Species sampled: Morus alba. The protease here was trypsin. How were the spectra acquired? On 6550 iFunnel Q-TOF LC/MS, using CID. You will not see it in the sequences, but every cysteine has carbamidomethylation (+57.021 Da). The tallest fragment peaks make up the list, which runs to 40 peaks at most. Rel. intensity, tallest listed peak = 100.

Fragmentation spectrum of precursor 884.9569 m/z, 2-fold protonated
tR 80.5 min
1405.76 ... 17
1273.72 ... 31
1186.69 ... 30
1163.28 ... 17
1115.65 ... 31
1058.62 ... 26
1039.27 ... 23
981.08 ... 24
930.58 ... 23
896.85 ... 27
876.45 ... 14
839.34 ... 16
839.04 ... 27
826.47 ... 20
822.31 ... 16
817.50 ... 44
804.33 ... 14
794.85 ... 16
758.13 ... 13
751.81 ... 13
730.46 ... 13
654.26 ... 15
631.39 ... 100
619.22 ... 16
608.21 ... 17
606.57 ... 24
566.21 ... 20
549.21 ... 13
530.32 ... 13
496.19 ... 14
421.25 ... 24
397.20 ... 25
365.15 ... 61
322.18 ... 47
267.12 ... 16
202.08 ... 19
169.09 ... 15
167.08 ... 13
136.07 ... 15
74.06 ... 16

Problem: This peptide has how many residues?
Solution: Residues: 16.

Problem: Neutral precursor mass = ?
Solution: Subtract 1.00728 from the m/z and multiply the result by 2: 1767.899 Da.

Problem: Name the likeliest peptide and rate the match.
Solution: SNYMSAGQISVPIVFR
Reliability: 99%
Could also be: n/a

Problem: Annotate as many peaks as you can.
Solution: 322.18 [y2 +FR], 421.25 [y3 +V], 631.39 [y5 +PI], 730.46 [y6 +V], 817.50 [y7 +S], 930.58 [y8 +I], 1058.62 [y9 +Q], 1115.65 [y10 +G], 1186.69 [y11 +A], 1273.72 [y12 +S], 202.08 [b2 +SN], 365.15 [b3 +Y], 496.19 [b4 +M], 654.26 [b6 +SA], 839.34 [b8 +GQ], 822.31 [b8-NH3], 876.45 [precursor-NH3++], 136.07 [immonium Y]